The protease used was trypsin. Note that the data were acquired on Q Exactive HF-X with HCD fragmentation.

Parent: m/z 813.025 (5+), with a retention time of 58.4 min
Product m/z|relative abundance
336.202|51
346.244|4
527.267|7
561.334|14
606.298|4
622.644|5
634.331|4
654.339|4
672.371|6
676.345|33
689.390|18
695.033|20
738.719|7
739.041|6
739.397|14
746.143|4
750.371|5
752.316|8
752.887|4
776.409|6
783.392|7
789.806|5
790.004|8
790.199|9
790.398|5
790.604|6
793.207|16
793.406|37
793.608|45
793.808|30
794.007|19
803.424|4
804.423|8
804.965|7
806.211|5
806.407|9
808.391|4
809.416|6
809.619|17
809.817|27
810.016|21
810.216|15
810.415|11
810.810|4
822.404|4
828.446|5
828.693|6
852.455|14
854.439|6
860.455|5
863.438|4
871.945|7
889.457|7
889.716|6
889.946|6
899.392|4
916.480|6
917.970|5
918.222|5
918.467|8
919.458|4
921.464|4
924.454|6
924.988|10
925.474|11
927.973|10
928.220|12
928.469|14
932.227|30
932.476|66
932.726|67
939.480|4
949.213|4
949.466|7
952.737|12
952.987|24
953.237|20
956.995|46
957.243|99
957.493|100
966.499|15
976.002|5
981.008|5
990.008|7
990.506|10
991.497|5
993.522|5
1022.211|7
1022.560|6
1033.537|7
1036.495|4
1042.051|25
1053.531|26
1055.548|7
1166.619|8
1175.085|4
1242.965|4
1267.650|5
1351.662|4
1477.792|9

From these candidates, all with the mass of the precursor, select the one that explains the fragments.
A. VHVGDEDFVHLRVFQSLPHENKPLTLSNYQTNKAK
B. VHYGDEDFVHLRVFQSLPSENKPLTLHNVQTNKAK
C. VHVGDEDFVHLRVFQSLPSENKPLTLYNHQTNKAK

Answer: A
Matched fragment ions of the b and y series: 23 for A, 3 for B and 14 for C.

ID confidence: 99%
Explained peaks:
ion	m/z
b3	336.202
y3	346.244
y9²⁺	527.267
y5	561.334
PHENK internal	606.298
b16³⁺	622.644
y11²⁺	634.331
y6-NH3	672.371
y6	689.390
y18³⁺	695.033
y13²⁺	739.397
b7	752.316
y34⁵⁺	793.207
y34⁵⁺ 13C	793.406
y34⁵⁺ 13C2	793.608
y34⁵⁺ 13C3	793.808
y21³⁺	804.423
prec-H2O⁵⁺	809.416
prec-NH3⁵⁺	809.619
prec-NH3⁵⁺ 13C	809.817
prec-NH3⁵⁺ 13C2	810.016
prec-NH3⁵⁺ 13C3	810.216
y7	852.455
b15²⁺	889.946
b8	899.392
y16-NH3²⁺	916.480
b16-H2O²⁺	924.454
y16²⁺	924.988
y8-NH3	949.466
y8	966.499
b17-H2O²⁺	981.008
b17²⁺	990.008
b17²⁺ 13C	990.506
y17²⁺	993.522
y18-NH3²⁺	1033.537
y9-NH3	1036.495
y18²⁺	1042.051
y9	1053.531
y10	1166.619
y11	1267.650
y13	1477.792